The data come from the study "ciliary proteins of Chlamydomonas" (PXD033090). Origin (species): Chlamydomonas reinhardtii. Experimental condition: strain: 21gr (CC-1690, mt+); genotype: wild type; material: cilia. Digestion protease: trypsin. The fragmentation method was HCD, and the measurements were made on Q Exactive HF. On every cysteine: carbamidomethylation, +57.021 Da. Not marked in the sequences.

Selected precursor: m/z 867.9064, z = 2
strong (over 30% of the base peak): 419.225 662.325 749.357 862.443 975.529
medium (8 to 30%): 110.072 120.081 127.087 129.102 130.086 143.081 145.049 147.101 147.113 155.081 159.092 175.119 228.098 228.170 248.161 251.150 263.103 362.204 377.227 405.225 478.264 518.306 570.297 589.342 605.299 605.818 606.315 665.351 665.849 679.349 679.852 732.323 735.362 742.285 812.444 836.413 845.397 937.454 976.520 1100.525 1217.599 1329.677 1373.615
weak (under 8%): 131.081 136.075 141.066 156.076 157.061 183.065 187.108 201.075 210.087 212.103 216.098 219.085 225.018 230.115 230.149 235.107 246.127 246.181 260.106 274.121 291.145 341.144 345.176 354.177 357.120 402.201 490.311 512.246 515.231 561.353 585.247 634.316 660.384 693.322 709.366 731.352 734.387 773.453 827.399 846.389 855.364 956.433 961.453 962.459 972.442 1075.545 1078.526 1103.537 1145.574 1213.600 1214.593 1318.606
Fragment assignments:
120.081 imm. F
136.075 imm. Y
175.119 y1
235.107 a2
263.103 b2
634.316 y6
735.362 y7
836.413 y8
937.454 y9
1100.525 y10
1213.600 y11
1214.593 y11+i
1373.615 y12
Suggested sequence: FDVCLYTTTAASETR
ID confidence: 90%
Other possibilities: none found
Elemental formula: C74H115N19O27S
Bond coverage: 9 of 14
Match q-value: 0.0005
Species: Chlamydomonas reinhardtii
Observed mass: 1733.798 Da
Cleavage: one end was not made by the enzyme
Residues whose order the peaks leave open: F1-D2, A10-T14